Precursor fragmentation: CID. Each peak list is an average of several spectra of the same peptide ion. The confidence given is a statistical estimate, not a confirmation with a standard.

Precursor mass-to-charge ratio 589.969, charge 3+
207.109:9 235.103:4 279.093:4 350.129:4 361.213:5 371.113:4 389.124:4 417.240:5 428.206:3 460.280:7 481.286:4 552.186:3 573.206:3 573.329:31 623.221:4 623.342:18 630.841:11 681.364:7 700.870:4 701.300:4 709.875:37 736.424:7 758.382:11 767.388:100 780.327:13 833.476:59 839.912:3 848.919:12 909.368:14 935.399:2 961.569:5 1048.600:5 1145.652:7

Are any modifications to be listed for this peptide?
None to report.

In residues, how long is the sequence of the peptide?
16 amino acid residues.

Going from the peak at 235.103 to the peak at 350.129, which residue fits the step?
The gap comes to 115.026. The residue that fits is aspartate (D), residue mass 115.027.

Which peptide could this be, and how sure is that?
AYDGTDPSKPIYVSVR [confident]

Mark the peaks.
767.388 (y14^2) | 833.476 (y7) | 709.875 (y13^2) | 573.329 (y10^2) | 623.342 (y5) | 848.919 (y15^2) | 758.382 (y14-H2O^2) | 630.841 (y11^2) | 207.109 (a2) | 1145.652 (y10) | 681.364 (y12^2) | 460.280 (y4) | 736.424 (y6) | 361.213 (y3) | 1048.600 (y9) | 417.240 (y7^2) | 961.569 (y8) | 350.129 (b3) | 389.124 (DGTD internal) | 279.093 (YD internal) | 623.221 (b6) | 235.103 (b2) | 700.870 (y13-H2O^2) | 481.286 (y8^2) | 428.206 (DPSK internal) | 839.912 (y15-H2O^2) | 935.399 (b9)

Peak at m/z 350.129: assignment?
At m/z 350.129 the ion is b3, which denotes the first 3 residues (AYD), charge 1+.

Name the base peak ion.
The peak at m/z 767.388 is assigned to y14^2, which represents the last 14 residues (DGTDPSKPIYVSVR), charge 2+.

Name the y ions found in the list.
y3, y4, y5, y6, y7, y8, y9, y10, y11, y12, y13, y14 and y15.